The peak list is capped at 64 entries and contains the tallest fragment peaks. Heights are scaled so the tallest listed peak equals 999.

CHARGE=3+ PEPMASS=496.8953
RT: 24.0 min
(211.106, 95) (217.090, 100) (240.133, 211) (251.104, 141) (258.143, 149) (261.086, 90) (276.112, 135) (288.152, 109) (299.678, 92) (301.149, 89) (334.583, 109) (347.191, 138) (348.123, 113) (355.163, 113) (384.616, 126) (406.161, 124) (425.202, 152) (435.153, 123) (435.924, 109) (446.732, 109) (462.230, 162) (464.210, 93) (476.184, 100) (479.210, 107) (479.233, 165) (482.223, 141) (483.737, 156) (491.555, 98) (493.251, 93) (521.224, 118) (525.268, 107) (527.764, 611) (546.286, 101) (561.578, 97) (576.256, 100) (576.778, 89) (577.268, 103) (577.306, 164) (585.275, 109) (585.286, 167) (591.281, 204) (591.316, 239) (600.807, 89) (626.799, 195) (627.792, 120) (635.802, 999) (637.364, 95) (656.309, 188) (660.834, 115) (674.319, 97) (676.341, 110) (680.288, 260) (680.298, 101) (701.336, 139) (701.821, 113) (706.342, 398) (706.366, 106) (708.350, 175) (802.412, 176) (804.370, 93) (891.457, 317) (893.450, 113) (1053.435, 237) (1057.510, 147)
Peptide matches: {"SMTDYGKDLMEKA": 0.99}
Formula: C62H101N15O23S2; Calculated monoisotopic mass: 1487.6636 Da; Precursor mass error: +0.3 ppm; Explained intensity: 34%; Bond coverage: 7 of 12; From protein: Apolipoprotein A-II (Apoa2, P09813); Protein positions: 40-52; Taxon: Mus musculus
Fragment matches: y3 +EKA (347.191), y5 +LM (591.316), y6 +D (706.342), y8 +GK (891.457), y9^2+ +Y (527.764), y10^2+ +D (585.275), y11^2+ +T (635.802), b4 (435.153), y11-H2O^2+ (626.799), internal GKD (301.149), internal MTD (348.123), internal DYGK (464.210)

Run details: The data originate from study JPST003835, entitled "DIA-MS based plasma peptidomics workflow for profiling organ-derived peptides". The specimen is from Mus musculus. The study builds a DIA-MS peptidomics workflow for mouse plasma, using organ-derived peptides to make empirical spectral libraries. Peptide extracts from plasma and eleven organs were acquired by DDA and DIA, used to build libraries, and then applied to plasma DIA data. Experimental condition: material: plasma; extract: endogenous peptide extract. A protease was not used on the sample before the peptides were measured. Tandem mass spectra were obtained on timsTOF HT.